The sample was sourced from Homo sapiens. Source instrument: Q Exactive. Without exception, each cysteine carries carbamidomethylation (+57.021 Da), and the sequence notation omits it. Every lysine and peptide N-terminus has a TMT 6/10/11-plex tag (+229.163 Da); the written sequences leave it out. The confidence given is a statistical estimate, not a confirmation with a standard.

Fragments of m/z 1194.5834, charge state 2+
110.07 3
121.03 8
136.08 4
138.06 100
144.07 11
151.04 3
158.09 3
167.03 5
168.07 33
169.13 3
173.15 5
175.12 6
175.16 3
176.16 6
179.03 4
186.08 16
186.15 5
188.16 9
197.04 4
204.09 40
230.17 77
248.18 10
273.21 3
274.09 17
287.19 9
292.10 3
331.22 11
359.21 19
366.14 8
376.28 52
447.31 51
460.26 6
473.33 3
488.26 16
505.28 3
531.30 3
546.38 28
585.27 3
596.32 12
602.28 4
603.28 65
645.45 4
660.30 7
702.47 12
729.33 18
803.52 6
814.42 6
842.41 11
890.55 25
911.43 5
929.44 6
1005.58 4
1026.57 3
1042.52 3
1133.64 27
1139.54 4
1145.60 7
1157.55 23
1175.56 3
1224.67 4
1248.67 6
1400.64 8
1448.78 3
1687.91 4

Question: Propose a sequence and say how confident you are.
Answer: EEDGS[Phospho]LSLDGADSTGVVAK
Estimated confidence: good, 90%
Next best: EEDGSLS[Phospho]LDGADSTGVVAK [speculative, 5%]
Positional isomers that this scan does not fully resolve.

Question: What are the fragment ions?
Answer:
376.28: y1
447.31: y2
546.38: y3
645.45: y4
702.47: y5
803.52: y6
890.55: y7
1005.58: y8
1133.64: y10
1248.67: y11
1448.78: y13
359.21: b1
488.26: b2
603.28: b3
660.30: b4
1687.91: y16-H3PO4
585.27: b3-H2O
729.33: b5-H3PO4
842.41: b6-H3PO4
929.44: b7-H3PO4
1042.52: b8-H3PO4
1157.55: b9-H3PO4
1400.64: b12-H3PO4
331.22: a1
460.26: a2
1145.60: parent-H3PO4++
230.17: cleaved tag

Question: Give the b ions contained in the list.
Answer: b1, b2, b3 and b4.

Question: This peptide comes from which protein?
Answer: Transcription intermediary factor 1-beta (TRIM28, Q13263), residues 677 to 695.